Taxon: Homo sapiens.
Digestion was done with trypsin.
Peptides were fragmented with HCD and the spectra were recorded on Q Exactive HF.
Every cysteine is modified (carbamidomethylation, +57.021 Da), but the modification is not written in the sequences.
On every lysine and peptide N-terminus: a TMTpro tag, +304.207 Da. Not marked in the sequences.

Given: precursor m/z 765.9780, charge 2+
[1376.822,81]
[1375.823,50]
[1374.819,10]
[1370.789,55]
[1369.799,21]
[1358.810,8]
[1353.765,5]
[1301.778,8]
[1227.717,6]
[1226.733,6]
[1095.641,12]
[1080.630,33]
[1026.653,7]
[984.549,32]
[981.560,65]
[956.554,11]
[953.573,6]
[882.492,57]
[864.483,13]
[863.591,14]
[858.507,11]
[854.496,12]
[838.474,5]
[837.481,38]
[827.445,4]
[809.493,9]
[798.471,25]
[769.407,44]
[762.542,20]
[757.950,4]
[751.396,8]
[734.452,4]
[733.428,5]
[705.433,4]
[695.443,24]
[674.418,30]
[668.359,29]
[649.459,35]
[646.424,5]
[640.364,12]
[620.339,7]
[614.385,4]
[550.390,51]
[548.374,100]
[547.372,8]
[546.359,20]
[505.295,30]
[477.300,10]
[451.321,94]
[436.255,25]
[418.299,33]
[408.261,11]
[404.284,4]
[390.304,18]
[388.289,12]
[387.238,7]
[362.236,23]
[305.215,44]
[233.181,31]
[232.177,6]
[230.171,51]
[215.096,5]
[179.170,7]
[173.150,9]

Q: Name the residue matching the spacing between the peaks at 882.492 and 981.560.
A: A difference of 99.068 is observed; it matches valine (V), residue mass 99.068.

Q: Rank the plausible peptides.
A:
  GE(me)YTLVVK (prob. 0.90)

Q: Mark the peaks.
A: 305.215 = cleaved tag; 362.236 = b(1); 451.321 = y(1); 477.300 = a(2); 505.295 = b(2); 550.390 = y(2); 640.364 = a(3); 649.459 = y(3); 668.359 = b(3); 751.396 = b(4)-H2O; 762.542 = y(4); 769.407 = b(4); 854.496 = a(5); 863.591 = y(5); 864.483 = b(5)-H2O; 882.492 = b(5); 981.560 = b(6); 1026.653 = y(6); 1080.630 = b(7)